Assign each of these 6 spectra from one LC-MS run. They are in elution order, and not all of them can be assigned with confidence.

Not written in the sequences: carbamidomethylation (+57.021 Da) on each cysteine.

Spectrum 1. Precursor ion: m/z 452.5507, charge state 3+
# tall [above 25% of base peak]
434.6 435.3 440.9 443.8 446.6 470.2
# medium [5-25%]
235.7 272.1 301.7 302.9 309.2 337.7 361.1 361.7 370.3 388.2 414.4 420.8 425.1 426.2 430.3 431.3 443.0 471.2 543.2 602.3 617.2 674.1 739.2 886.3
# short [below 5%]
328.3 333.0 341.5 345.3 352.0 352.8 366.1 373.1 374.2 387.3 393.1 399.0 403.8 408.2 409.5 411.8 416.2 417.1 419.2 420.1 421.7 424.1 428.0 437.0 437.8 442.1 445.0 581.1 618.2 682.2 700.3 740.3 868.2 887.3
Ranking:
#1 DHISQTGM[Oxidation]PPTR, 0.99
Bonds covered: 6 of 11; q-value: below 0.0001; Measured neutral mass: 1354.630 Da
Peak identities:
ion	m/z
y(4)²⁺	235.7
y(5)²⁺	309.2
y(6)²⁺	337.7
b(7)-H2O²⁺	361.1
b(3)	366.1
b(7)²⁺	370.3
y(3)	373.1
y(7)²⁺	388.2
a(4)	425.1
b(8)-H2O²⁺	434.6
b(8)²⁺	443.8
precursor-H2O³⁺	446.6
y(4)	470.2
y(4) isotope	471.2
y(10)-H2O²⁺	543.2
b(5)	581.1
y(5)	617.2
y(5) isotope	618.2
y(6)	674.1
b(6)	682.2
b(7)	739.2
b(7) isotope	740.3
b(8)	886.3
b(8) isotope	887.3

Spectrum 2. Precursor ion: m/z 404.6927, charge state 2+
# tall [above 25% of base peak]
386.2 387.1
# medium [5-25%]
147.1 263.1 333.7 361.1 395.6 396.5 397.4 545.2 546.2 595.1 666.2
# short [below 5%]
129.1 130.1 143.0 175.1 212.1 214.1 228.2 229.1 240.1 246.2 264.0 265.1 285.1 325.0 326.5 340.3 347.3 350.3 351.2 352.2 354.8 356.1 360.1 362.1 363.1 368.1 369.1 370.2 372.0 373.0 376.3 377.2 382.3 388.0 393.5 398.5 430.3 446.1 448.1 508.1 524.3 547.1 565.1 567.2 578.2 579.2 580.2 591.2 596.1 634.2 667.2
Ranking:
#1 AAASM[Oxidation]WR, 0.99
Bonds covered: 5 of 6; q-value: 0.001; Measured neutral mass: 807.371 Da
Peak identities:
ion	m/z
b(2)	143.0
y(5)²⁺	333.7
y(2)	361.1
y(2) isotope	362.1
y(6)²⁺	369.1
precursor-H2O²⁺	395.6
b(5)	448.1
y(3)	508.1
y(4)	595.1
y(4) isotope	596.1
y(5)	666.2
y(5) isotope	667.2

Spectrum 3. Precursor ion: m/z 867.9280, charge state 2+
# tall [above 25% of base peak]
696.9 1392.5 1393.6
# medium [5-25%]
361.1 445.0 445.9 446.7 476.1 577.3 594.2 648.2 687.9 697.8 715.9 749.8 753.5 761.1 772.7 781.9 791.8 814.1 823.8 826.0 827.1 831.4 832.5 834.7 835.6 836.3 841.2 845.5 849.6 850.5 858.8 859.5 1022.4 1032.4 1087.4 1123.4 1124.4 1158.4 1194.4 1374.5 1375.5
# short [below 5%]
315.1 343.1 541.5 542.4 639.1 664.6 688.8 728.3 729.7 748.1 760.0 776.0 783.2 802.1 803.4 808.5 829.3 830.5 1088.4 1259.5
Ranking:
#1 ATGLPTATNM[Oxidation]IATDWR, 0.99
Bonds covered: 11 of 15; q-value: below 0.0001; Measured neutral mass: 1733.841 Da
Peak identities:
ion	m/z
a(4)	315.1
y(2)	361.1
y(3)	476.1
y(4)	577.3
b(7)-H2O	594.2
y(5)	648.2
y(12)-H2O²⁺	687.9
y(12)²⁺	696.9
y(6)	761.1
y(14)²⁺	781.9
y(15)²⁺	832.5
precursor-H2O²⁺	858.8
y(8)	1022.4
b(11)	1087.4
b(11) isotope	1088.4
y(9)	1123.4
y(9) isotope	1124.4
b(12)	1158.4
y(10)	1194.4
b(13)	1259.5
b(14)	1374.5
y(12)	1392.5
y(12) isotope	1393.6

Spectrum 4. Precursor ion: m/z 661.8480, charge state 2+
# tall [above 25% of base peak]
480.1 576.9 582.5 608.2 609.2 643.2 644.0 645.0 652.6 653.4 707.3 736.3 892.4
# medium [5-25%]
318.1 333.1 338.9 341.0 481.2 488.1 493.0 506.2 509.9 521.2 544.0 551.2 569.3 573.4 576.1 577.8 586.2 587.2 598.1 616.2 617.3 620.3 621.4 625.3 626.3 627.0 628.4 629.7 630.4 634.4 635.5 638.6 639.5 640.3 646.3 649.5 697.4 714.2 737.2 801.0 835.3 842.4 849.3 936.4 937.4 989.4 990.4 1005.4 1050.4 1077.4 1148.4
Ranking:
#1 GIM[Oxidation]LGQSNFLAR, 0.99
Bonds covered: 9 of 11; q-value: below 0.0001; Measured neutral mass: 1321.681 Da
Peak identities:
ion	m/z
b(3)	318.1
b(5)	488.1
y(4)	506.2
y(10)²⁺	576.9
b(6)-H2O	598.1
b(6)	616.2
y(5)	620.3
precursor-H2O²⁺	652.6
y(6)	707.3
y(7)	835.3
y(8)	892.4
a(9)	936.4
y(9)	1005.4
b(10)	1077.4
b(11)	1148.4

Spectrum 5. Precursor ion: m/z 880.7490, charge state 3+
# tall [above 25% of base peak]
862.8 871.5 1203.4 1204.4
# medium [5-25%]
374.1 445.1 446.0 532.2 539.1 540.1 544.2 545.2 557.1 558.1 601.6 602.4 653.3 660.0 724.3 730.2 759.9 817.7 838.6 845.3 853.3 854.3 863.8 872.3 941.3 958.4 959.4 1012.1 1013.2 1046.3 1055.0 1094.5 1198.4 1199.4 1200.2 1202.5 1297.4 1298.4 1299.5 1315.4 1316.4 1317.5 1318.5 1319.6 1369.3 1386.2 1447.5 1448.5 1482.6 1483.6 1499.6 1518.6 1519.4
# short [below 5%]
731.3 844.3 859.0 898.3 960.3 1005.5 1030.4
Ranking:
#1 AAPENAVANAYDM[Oxidation]VINGYEVGGGSVR, 0.60
Measured neutral mass: 2639.225 Da
Peak identities:
ion	m/z
y(6)	532.2
b(7)	653.3
b(8)	724.3
b(9)	838.6
y(18)²⁺	959.4
b(19)²⁺	1005.5
b(20)²⁺	1055.0
y(11)	1094.5
b(13)-NH3	1317.5

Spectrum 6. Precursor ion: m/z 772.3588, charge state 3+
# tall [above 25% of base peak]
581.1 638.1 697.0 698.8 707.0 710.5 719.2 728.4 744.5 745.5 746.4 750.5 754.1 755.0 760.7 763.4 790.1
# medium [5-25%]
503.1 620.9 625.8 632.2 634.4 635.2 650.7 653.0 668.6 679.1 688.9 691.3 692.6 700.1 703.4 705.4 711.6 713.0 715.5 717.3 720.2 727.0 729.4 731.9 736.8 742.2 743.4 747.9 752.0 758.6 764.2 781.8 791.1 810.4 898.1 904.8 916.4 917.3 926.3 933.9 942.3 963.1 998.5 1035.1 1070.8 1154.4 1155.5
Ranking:
#1 DWYTLM[Oxidation]NTIINGSASEADAAR, 0.90
Bonds covered: 11 of 20; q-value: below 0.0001; Measured neutral mass: 2314.055 Da
Peak identities:
ion	m/z
y(5)	503.1
y(12)²⁺	581.1
y(6)	632.2
b(10)²⁺	634.4
b(5)	679.1
b(11)²⁺	691.3
y(7)	719.2
y(7) isotope	720.2
y(15)²⁺	745.5
b(13)-H2O²⁺	754.1
b(13)²⁺	763.4
y(8)	790.1
y(8) isotope	791.1
b(17)²⁺	942.3
b(20)²⁺	1070.8
b(9)	1154.4
b(9) isotope	1155.5

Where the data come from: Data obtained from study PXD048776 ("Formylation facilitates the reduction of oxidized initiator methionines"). The sample analysed here came from Escherichia coli. The study asks how formylation or acetylation of initiator methionines affects their oxidation and their enzymatic reduction by methionine sulfoxide reductases. These two runs appear to be in vitro assays of a formylated MobB N-terminal substrate reduced by MsrA or by MsrB. Recorded for this sample: method: C18 nanoLC, Orbitrap Fusion Lumos, positive mode, DDA CID. Digested with trypsin. The data were collected using CID fragmentation. Fragment m/z values are accurate only to about 0.5.